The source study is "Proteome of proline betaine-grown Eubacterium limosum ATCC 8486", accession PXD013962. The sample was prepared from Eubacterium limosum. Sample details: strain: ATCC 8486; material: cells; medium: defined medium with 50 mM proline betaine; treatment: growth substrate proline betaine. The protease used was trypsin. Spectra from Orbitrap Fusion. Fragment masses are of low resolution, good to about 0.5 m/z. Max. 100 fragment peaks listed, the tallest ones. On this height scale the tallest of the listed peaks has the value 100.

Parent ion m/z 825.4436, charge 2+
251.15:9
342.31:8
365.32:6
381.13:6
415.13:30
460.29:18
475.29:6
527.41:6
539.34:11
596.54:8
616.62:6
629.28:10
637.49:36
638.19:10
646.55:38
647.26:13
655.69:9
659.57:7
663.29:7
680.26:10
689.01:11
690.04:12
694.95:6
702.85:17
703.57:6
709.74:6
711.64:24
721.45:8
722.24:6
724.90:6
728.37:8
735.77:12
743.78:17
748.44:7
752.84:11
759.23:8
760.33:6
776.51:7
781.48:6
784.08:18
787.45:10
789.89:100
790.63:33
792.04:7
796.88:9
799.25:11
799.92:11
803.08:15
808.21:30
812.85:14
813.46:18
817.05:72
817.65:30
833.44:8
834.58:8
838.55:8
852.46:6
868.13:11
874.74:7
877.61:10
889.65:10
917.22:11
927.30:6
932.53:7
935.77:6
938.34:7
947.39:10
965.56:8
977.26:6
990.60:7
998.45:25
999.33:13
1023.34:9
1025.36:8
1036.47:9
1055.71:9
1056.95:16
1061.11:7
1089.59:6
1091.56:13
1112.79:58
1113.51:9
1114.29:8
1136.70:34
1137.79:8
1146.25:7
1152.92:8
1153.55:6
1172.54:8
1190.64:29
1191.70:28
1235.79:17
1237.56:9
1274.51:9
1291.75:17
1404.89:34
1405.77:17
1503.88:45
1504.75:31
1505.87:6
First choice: NNWVFRPFETLVK 99%
Mods: none | Calculated mass: 1648.8726 Da | Precursor error: +0.1 ppm | Explained intensity: 28% | Cleavages seen: 8 of 12 | Residues whose order the peaks leave open: F5-R6, P7-E9
Marked peaks: 342.31 (y3-17), 415.13 (b3), 460.29 (y4), 646.55 (b10^2), 711.64 (y11^2), 833.44 (y7), 1136.70 (y9), 1137.79 (y9 13C), 1172.54 (b9-18), 1190.64 (b9), 1191.70 (b9 13C), 1235.79 (y10), 1274.51 (b10-17), 1291.75 (b10), 1404.89 (b11), 1405.77 (b11 13C), 1503.88 (b12), 1504.75 (b12 13C)